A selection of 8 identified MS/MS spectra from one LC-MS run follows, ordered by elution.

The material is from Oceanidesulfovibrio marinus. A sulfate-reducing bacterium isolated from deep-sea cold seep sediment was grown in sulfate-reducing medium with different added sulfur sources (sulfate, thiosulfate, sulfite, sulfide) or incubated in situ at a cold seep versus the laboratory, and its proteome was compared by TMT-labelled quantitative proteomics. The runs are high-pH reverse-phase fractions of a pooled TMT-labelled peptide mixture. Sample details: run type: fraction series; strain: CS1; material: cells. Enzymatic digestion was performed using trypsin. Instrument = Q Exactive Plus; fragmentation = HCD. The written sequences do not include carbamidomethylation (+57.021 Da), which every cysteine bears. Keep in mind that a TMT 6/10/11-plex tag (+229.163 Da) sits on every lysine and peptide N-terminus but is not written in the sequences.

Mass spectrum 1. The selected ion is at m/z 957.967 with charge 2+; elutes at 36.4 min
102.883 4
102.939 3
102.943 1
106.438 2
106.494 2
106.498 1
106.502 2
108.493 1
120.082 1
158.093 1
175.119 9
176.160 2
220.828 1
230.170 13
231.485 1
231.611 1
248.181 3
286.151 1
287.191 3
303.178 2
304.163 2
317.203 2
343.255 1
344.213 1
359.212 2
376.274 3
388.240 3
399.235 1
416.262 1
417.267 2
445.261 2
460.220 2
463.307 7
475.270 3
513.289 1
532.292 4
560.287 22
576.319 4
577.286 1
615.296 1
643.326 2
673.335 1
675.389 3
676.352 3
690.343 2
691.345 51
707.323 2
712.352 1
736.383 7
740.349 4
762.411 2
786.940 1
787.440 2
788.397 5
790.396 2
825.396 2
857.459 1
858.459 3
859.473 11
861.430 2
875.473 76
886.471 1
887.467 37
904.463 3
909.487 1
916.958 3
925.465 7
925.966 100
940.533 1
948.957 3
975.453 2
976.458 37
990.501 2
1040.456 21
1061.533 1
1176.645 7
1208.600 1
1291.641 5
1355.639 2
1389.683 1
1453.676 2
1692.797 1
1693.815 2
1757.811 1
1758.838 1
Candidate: GGTDM(+15.99)FADPSFQLGAR
Match confidence: almost certain, 99%
Bond coverage: 11 of 15
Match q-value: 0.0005
Interpreted peaks:
120.082 → imm F
158.093 → y(1)-17
175.119 → y(1)
230.170 → tag ion
286.151 → y(3)-17
287.191 → b(1)
303.178 → y(3)
344.213 → b(2)
399.235 → y(4)-17
416.262 → y(4)
417.267 → a(3)
445.261 → b(3)
460.220 → int PSFQ
532.292 → a(4)
560.287 → b(4)
643.326 → b(5)-64
707.323 → b(5)
790.396 → b(6)-64
857.459 → y(8)-18
861.430 → b(7)-64
875.473 → y(8)
925.966 → precursor-64^2
948.957 → precursor-18^2
976.458 → b(8)-64
990.501 → y(9)
1040.456 → b(8)
1061.533 → y(10)
1208.600 → y(11)
1291.641 → y(12)-64
1355.639 → y(12)

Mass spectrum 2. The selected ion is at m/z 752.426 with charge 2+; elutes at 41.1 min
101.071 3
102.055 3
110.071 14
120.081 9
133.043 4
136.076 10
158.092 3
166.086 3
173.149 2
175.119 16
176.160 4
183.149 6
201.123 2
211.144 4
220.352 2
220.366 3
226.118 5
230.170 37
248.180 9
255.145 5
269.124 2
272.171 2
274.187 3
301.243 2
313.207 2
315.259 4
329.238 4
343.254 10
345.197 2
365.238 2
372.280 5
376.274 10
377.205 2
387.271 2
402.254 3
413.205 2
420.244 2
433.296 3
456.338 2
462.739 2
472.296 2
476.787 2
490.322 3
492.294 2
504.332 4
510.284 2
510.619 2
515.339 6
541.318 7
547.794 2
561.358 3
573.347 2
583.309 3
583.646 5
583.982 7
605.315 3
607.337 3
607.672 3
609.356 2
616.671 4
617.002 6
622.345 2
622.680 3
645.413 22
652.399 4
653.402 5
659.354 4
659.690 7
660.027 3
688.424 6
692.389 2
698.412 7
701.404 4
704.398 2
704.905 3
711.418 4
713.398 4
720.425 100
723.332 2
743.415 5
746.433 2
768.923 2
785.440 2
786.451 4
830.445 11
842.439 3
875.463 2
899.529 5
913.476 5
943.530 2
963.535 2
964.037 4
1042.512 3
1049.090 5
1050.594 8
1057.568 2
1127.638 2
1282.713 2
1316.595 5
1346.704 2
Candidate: M(+15.99)IDILGVSGTPR
Match confidence: highly likely, 90%
Bond coverage: 5 of 11
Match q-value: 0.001
Interpreted peaks:
158.092 → y(1)-17
175.119 → y(1)
230.170 → tag ion
255.145 → y(2)-17
272.171 → y(2)
377.205 → b(1)
541.318 → b(3)-64
605.315 → b(3)
720.425 → precursor-64^2
743.415 → precursor-18^2
786.451 → y(8)
899.529 → y(9)
1127.638 → y(11)

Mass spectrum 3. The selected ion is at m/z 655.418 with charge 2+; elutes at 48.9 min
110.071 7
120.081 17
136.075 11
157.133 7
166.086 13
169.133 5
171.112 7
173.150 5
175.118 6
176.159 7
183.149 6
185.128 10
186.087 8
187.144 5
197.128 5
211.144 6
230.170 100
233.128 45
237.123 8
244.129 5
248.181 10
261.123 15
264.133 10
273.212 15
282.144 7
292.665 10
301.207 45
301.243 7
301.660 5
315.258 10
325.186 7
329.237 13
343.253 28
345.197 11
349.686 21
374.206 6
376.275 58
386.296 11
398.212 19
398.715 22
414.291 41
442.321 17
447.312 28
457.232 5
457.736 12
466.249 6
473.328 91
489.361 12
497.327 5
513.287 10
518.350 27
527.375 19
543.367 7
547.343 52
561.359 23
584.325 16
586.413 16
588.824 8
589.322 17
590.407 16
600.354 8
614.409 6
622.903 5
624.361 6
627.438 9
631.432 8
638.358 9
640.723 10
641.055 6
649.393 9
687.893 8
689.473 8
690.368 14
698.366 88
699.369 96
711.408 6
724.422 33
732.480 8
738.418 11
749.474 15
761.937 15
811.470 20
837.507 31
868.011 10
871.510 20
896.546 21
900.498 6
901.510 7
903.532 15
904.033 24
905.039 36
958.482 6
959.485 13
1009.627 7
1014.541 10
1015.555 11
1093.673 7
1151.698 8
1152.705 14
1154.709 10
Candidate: AIFYLPK
Match confidence: almost certain, 99%
Bond coverage: 6 of 6
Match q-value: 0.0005
Protein match: Leucyl/phenylalanyl-tRNA--protein transferase (aat, A0A6P1ZJK0)
Interpreted peaks:
120.081 → imm F
136.075 → imm Y
230.170 → tag ion
273.212 → a(1)
301.207 → b(1)
374.206 → int YLP
376.275 → y(1)
386.296 → a(2)
414.291 → b(2)
473.328 → y(2)
561.359 → b(3)
586.413 → y(3)
724.422 → b(4)
749.474 → y(4)
837.507 → b(5)
896.546 → y(5)
1009.627 → y(6)

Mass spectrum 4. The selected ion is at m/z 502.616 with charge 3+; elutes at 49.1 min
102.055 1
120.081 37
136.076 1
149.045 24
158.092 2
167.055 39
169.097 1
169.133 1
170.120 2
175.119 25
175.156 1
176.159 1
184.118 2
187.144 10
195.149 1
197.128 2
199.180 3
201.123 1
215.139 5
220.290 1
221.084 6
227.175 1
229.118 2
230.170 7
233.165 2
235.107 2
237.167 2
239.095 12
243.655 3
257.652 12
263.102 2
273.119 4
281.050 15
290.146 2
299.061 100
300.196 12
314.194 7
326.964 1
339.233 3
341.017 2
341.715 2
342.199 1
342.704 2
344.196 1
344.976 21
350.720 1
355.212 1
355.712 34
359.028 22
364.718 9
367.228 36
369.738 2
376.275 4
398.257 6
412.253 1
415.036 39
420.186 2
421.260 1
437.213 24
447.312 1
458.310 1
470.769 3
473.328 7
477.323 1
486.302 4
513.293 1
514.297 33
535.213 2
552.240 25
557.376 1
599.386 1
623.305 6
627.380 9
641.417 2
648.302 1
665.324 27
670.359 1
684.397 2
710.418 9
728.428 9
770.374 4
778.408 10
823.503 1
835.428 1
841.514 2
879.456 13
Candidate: HFLTLLDFDR
Match confidence: almost certain, 99%
Bond coverage: 9 of 9
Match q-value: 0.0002
Protein match: Ornithine carbamoyltransferase (argF, A0ABX6NEA0)
Interpreted peaks:
120.081 → imm F
158.092 → y(1)-17
175.119 → y(1)
184.118 → b(1)^2
187.144 → int LT-28
197.128 → int LT-18
199.180 → int LL-28
201.123 → int LD-28
215.139 → int LT
227.175 → int LL
229.118 → int LD
230.170 → tag ion
235.107 → int DF-28
257.652 → b(2)^2
263.102 → int DF
273.119 → y(2)-17
290.146 → y(2)
314.194 → b(3)^2
339.233 → a(1)
342.199 → int LLD
355.712 → b(4)-18^2
364.718 → b(4)^2
367.228 → b(1)
412.253 → b(5)-18^2
420.186 → y(3)-17
421.260 → b(5)^2
437.213 → y(3)
486.302 → a(2)
514.297 → b(2)
535.213 → y(4)-17
552.240 → y(4)
599.386 → a(3)
627.380 → b(3)
648.302 → y(5)-17
665.324 → y(5)
710.418 → b(4)-18
728.428 → b(4)
778.408 → y(6)
823.503 → b(5)-18
841.514 → b(5)
879.456 → y(7)

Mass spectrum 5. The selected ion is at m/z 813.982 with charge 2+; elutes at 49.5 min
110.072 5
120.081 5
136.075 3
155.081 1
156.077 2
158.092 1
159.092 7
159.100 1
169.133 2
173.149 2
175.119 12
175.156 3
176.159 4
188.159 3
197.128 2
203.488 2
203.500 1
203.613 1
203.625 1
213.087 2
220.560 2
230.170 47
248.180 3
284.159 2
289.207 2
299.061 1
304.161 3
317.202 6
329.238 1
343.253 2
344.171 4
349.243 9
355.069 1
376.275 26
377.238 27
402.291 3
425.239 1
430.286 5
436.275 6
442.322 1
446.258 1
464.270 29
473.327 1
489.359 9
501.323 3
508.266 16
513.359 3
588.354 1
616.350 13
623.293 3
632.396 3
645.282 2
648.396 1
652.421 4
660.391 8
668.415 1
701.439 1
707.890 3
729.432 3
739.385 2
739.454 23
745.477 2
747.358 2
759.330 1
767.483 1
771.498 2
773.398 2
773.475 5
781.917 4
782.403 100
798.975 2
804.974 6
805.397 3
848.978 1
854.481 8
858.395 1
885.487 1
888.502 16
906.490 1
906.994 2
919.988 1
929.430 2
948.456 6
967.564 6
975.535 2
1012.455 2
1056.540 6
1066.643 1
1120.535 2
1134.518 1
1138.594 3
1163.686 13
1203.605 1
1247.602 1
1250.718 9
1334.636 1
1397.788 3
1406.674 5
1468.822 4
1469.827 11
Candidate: FSPVIDSYLK
Match confidence: almost certain, 99%
Bond coverage: 8 of 9
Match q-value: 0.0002
Protein match: Carboxymuconolactone decarboxylase (DQK91_16445, A0A6P1ZD54)
Interpreted peaks:
120.081 → imm F
136.075 → imm Y
230.170 → tag ion
284.159 → int SPV
349.243 → a(1)
376.275 → y(1)
377.238 → b(1)
425.239 → int PVID
436.275 → a(2)
446.258 → b(2)-18
464.270 → b(2)
489.359 → y(2)
632.396 → a(4)
652.421 → y(3)
660.391 → b(4)
739.454 → y(4)
745.477 → a(5)
773.475 → b(5)
804.974 → precursor-18^2
854.481 → y(5)
888.502 → b(6)
967.564 → y(6)
975.535 → b(7)
1138.594 → b(8)
1163.686 → y(8)
1250.718 → y(9)

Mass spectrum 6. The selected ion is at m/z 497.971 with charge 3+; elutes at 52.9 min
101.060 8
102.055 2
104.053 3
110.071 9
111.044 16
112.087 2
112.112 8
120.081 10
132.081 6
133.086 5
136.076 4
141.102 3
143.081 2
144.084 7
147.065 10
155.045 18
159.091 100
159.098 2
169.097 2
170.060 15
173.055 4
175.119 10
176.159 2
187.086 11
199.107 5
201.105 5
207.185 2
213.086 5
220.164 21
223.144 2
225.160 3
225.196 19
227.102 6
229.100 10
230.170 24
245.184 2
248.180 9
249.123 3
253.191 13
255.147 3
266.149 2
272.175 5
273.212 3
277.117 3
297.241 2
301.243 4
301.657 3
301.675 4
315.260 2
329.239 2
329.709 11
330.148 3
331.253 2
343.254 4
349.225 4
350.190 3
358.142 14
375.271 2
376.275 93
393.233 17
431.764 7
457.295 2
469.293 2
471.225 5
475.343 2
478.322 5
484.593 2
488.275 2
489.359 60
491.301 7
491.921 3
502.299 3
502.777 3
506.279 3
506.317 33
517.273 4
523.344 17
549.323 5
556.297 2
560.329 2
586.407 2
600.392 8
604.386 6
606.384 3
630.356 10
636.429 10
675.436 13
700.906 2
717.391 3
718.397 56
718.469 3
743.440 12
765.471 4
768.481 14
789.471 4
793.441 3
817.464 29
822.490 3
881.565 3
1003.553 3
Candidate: YIPDVWLK
Match confidence: highly likely, 95%
Bond coverage: 6 of 7
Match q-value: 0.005
Protein match: Probable membrane transporter protein (DQK91_21235, A0A6P1ZBU5)
Interpreted peaks:
136.076 → imm Y
159.091 → imm W
213.086 → int PD
230.170 → tag ion
245.184 → y(2)^2
329.709 → y(3)-17^2
376.275 → y(1)
393.233 → b(1)
478.322 → a(2)
489.359 → y(2)
506.317 → b(2)
675.436 → y(3)
718.397 → b(4)
789.471 → a(5)
817.464 → b(5)
1003.553 → b(6)

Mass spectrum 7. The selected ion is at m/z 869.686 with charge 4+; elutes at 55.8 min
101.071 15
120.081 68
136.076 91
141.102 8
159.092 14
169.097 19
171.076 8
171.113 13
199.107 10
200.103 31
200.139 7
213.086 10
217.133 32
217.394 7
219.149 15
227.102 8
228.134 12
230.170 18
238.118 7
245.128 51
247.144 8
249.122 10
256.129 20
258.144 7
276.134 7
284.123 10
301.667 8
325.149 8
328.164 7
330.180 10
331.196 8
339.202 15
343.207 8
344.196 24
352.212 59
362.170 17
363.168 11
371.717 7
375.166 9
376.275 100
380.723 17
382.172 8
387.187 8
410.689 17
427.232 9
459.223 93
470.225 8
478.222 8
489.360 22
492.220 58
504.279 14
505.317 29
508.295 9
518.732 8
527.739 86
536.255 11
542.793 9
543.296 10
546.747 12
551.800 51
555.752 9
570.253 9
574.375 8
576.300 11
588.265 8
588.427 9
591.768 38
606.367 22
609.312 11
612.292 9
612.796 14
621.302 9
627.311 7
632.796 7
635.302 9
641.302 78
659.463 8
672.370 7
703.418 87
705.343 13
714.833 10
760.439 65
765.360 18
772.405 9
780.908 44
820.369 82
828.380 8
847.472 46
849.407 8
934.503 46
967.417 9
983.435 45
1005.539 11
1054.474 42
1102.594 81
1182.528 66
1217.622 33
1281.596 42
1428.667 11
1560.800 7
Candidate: MSQEDYAQVFTSGIEPFVDPASSGPTEK
Match confidence: highly likely, 90%
Bond coverage: 19 of 27
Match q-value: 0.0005
Interpreted peaks:
101.071 → imm Q
120.081 → imm F
136.076 → imm Y
141.102 → int PA-28
169.097 → int PA
171.113 → int GI
199.107 → int PT
200.103 → int AQ
200.139 → int QV-28
213.086 → int DP
217.133 → int PF-28
219.149 → int VF-28
227.102 → int EP
228.134 → int QV
230.170 → tag ion
238.118 → int PAS-18
245.128 → int PF
247.144 → int VF
249.122 → int FT
256.129 → int PAS
258.144 → int SGI
284.123 → int DPA
343.207 → y(4)-18^2
344.196 → int PFV
352.212 → y(4)^2
362.170 → int FVD
363.168 → int YAQ
371.717 → y(5)-18^2
376.275 → y(1)
380.723 → y(5)^2
387.187 → int SGIE
459.223 → int PFVD
505.317 → y(2)
542.793 → y(9)-18^2
543.296 → y(9)-18^2+i
551.800 → y(9)^2
576.300 → b(3)
606.367 → y(3)
609.312 → y(10)^2
627.311 → int PFVDPA
703.418 → y(4)
705.343 → b(4)
760.439 → y(5)
780.908 → y(13)^2
820.369 → b(5)
847.472 → y(6)
934.503 → y(7)
983.435 → b(6)
1005.539 → y(8)
1054.474 → b(7)
1102.594 → y(9)
1182.528 → b(8)
1217.622 → y(10)
1281.596 → b(9)
1428.667 → b(10)
1560.800 → y(13)

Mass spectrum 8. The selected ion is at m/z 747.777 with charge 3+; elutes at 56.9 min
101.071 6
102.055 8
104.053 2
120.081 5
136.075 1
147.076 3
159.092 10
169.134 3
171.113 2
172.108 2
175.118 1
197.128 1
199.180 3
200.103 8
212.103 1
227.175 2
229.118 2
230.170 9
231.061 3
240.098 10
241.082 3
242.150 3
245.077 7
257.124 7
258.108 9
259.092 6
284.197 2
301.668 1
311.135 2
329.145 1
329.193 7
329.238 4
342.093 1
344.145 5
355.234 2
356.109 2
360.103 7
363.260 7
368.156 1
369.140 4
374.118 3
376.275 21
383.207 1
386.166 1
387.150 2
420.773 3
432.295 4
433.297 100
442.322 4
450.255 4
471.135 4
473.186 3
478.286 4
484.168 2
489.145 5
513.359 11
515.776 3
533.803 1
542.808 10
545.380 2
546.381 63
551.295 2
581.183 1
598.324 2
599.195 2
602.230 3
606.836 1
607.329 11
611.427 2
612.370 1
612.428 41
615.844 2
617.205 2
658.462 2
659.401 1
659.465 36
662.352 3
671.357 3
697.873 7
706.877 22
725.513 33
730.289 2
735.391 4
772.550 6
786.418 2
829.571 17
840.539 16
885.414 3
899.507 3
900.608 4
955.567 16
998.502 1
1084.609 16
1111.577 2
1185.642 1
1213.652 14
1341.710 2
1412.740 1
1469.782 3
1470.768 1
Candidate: VLAVIDDEEQAGLLIGK
Match confidence: almost certain, 99%
Bond coverage: 16 of 16
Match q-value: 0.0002
Protein match: RNA-binding protein KhpB (khpB, A0A6P1ZNG0)
Interpreted peaks:
101.071 → imm Q
102.055 → imm E
171.113 → int AV
172.108 → int QA-28
199.180 → int LL-28
200.103 → int QA
227.175 → int LL
229.118 → int ID
230.170 → tag ion
231.061 → int DD
240.098 → int EQ-18
241.082 → int EE-18
242.150 → int AGL
245.077 → int DE
257.124 → int QAG
258.108 → int EQ
259.092 → int EE
284.197 → int LAV
311.135 → int EQA-18
329.145 → int EQA
329.238 → b(1)
342.093 → int DDE-18
344.145 → int IDD
355.234 → int AGLL
356.109 → int DEE-18
360.103 → int DDE
369.140 → int EEQ-18
374.118 → int DEE
376.275 → y(1)
386.166 → int EQAG
387.150 → int EEQ
433.297 → y(2)
442.322 → b(2)
473.186 → int IDDE
489.145 → int DDEE
513.359 → b(3)
546.381 → y(3)
612.428 → b(4)
659.465 → y(4)
725.513 → b(5)
772.550 → y(5)
829.571 → y(6)
840.539 → b(6)
900.608 → y(7)
955.567 → b(7)
1084.609 → b(8)
1213.652 → b(9)
1341.710 → b(10)
1412.740 → b(11)